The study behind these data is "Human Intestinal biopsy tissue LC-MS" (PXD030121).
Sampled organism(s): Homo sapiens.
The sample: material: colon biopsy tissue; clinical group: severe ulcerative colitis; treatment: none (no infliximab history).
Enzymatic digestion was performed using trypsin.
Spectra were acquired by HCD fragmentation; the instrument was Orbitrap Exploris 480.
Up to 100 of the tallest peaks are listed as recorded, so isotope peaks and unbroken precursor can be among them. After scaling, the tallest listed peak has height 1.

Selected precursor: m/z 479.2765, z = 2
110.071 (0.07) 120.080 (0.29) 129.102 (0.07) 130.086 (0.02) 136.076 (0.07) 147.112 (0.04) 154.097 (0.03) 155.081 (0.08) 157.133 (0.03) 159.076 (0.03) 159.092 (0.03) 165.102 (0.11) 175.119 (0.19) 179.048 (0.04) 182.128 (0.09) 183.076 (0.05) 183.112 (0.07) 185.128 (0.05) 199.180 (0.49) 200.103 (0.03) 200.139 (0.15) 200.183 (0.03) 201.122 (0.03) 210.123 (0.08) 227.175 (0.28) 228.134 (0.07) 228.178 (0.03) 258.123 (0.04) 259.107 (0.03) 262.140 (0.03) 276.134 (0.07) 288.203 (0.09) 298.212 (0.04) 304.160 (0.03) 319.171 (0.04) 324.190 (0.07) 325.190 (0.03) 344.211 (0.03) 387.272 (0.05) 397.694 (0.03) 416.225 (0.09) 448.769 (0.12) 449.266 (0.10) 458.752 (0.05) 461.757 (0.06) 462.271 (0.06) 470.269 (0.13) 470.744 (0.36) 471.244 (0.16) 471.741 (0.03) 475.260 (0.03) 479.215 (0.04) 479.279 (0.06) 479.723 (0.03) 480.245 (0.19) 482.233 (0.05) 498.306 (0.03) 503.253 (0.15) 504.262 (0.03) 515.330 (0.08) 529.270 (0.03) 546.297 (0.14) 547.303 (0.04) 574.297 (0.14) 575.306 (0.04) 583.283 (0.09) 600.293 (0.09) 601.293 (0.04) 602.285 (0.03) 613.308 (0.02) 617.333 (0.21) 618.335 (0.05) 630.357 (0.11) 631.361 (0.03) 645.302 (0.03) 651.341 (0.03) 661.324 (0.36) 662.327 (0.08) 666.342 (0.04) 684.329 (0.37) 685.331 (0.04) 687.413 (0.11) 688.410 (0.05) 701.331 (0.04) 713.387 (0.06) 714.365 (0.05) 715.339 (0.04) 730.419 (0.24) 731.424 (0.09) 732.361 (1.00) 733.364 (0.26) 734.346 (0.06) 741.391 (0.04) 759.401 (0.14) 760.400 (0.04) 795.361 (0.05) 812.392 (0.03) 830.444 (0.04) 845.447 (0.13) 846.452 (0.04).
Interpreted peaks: y1 = 175.12, y2 = 304.16, y3 = 475.26, y4 = 546.30, y5 = 617.33, y6 = 730.42, b2 = 228.13, y4-NH3 = 529.27, y6-NH3 = 713.39, b2-H2O = 210.12, b3-NH3 = 324.19, a2 = 200.14, precursor-H2O^2 = 470.27, precursor^2 = 479.28, b3-NH3 isotope = 325.19, y4 isotope = 547.30, y5 isotope = 618.34, y6 isotope = 731.42
Putative peptide: QVLAAK(carb)ER [0.90]
Monoisotopic mass: 956.5403 Da; Precursor error: -2.0 ppm; Share of listed intensity explained: 18%; Bond coverage: 6 of 7; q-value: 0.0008; Source protein: Tumor protein D54 (TPD52L2, O43399); Species: Homo sapiens; Measured neutral mass: 956.538 Da